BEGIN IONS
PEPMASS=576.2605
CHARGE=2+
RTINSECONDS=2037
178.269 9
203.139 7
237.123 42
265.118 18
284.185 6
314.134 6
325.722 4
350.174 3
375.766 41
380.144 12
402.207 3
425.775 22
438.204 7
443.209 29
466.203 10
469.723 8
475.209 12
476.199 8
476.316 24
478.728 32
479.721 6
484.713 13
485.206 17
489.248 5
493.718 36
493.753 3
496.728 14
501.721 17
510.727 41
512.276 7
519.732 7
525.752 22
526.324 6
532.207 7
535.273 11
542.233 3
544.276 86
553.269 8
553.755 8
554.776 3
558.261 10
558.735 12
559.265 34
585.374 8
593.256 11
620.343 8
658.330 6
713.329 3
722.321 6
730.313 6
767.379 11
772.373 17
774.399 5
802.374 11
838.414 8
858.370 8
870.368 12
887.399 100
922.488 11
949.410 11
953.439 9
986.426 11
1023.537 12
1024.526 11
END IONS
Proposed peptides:
#1 TYDNVHQQF [very strong]
Molecular formula: C51H70N14O17
Precursor mass error: +1.8 ppm
Intensity explained: 37%
Backbone bonds with an ion: 7 of 8
Protein match: Rho GTPase-activating protein 24 (ARHGAP24, Q8N264)
Protein positions: 531-539
Species: Homo sapiens
Order taken from the database: T1-Y2
Peaks accounted for:
887.399  y7
237.123  a2
493.718  b8²⁺
559.265  y4
265.118  b2
485.206  b8-NH3²⁺
772.373  y6
484.713  b8-H2O²⁺
870.368  y7-NH3
380.144  b3
593.256  b5
986.426  b8
466.203  int DNVH
858.370  b7
658.330  y5
730.313  b6
542.233  y4-NH3

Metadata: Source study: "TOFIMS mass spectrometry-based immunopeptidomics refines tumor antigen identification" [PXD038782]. The sample under study is from Homo sapiens. Recorded for this sample: extract: HLA ligand immunoaffinity purification; method: Orbitrap Fusion Lumos DDA. Enzyme field: none; sample not digested. Ions fragmented via CID.